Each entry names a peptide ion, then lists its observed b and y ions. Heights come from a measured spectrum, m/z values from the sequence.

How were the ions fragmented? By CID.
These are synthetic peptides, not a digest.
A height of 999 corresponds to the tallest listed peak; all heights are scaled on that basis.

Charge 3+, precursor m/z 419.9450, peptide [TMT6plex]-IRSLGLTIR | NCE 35
175.12 340 y1+
250.18 290 b2++
280.18 120 y5++
288.20 80 y2+
293.70 120 b3++
336.72 60 y6++
343.25 80 b1+
350.24 30 b4++
378.75 110 b5++
389.25 340 y3+
435.29 120 b6++
458.29 60 y8++
485.82 999 b7++
502.33 140 y4+
542.36 390 b8++
559.36 509 y5+
672.44 110 y6+
759.47 90 y7+
869.58 20 b6+
970.62 90 b7+

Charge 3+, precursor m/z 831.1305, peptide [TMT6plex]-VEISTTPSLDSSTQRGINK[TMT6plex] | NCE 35
329.24 67 b1+
376.28 233 y1+
458.28 200 b2+
490.32 100 y2+
566.84 33 y8++
571.37 233 b3+
603.40 67 y3+
610.35 966 y9++
658.40 133 b4+
660.42 200 y4+
667.86 67 y10++
724.41 67 y11++
759.45 366 b5+
767.92 200 y12++
816.53 999 y5+
860.49 166 b6+
866.97 133 y14++
916.48 166 b15++
917.50 166 y15++
944.58 100 y6+
961.01 233 y16++
1001.54 100 b17++
1017.56 233 y17++
1044.58 67 b8+
1045.63 67 y7+
1058.56 100 b18++
1082.08 233 y18++
1132.66 233 y8+
1157.66 67 b9+
1272.69 300 b10+

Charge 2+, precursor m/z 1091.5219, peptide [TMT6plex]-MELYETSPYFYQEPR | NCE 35
361.21 136 b1+
401.21 11 y3+
490.25 795 b2+
501.74 34 y7++
529.27 91 y4+
550.26 45 y8++
603.34 670 b3+
644.30 23 y10++
692.34 182 y5+
708.83 34 y11++
766.40 624 b4+
790.36 34 y12++
839.40 238 y6+
846.90 34 y13++
895.44 863 b5+
911.42 79 y14++
996.49 545 b6+
1002.47 170 y7+
1099.52 624 y8+
1180.58 45 b8+
1186.55 795 y9+
1287.60 999 y10+
1343.64 114 b9+
1416.64 659 y11+
1490.71 182 b10+
1579.71 511 y12+
1653.77 125 b11+
1692.79 340 y13+
1781.83 125 b12+
1821.83 204 y14+
1910.87 431 b13+

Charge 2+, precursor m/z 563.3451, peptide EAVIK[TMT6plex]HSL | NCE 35
201.09 40 b2+
219.13 20 y2+
300.16 90 b3+
356.19 260 y3+
357.23 100 y4++
385.75 20 b5++
413.24 30 b4+
413.77 260 y5++
454.28 549 b6++
463.31 240 y6++
497.80 999 b7++
498.82 210 y7++
713.45 290 y4+
770.50 440 b5+
826.53 150 y5+
907.56 40 b6+
925.60 10 y6+

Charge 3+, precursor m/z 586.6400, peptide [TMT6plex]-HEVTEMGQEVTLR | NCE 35
175.12 28 y1+
248.64 55 b2++
288.20 139 y2+
298.17 139 b3++
348.70 153 b4++
367.23 69 b1+
373.21 83 y6++
389.25 541 y3+
401.72 69 y7++
413.22 55 b5++
478.74 680 b6++
488.32 611 y4+
496.27 139 b2+
507.25 416 b7++
571.28 597 b8++
595.34 291 b3+
617.36 597 y5+
631.82 14 y11++
635.80 749 b9++
685.33 708 b10++
696.39 153 b4+
735.86 250 b11++
745.42 347 y6+
792.40 97 b12++
802.44 999 y7+
825.43 375 b5+
933.48 278 y8+
956.47 125 b6+
1013.49 97 b7+
1062.52 42 y9+
1163.57 42 y10+

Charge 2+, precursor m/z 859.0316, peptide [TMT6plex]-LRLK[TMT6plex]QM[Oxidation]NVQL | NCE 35
343.25 20 b1+
499.36 40 b2+
549.38 70 b5++
612.44 30 b3+
622.90 50 b6++
679.92 210 b7++
729.45 509 b8++
748.37 100 y6+
793.48 999 b9++
969.70 60 b4+
1097.76 50 b5+
1105.62 10 y7+
1218.71 20 y8+
1374.81 10 y9+
1457.90 30 b8+

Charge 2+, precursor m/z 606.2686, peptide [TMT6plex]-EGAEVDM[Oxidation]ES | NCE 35
235.09 109 y2+
359.21 43 b1+
382.13 130 y3+
487.27 174 b3+
497.15 565 y4+
596.22 174 y5+
616.31 304 b4+
715.38 999 b5+
725.27 109 y6+
796.30 22 y7+
830.41 348 b6+
853.32 22 y8+
977.44 586 b7+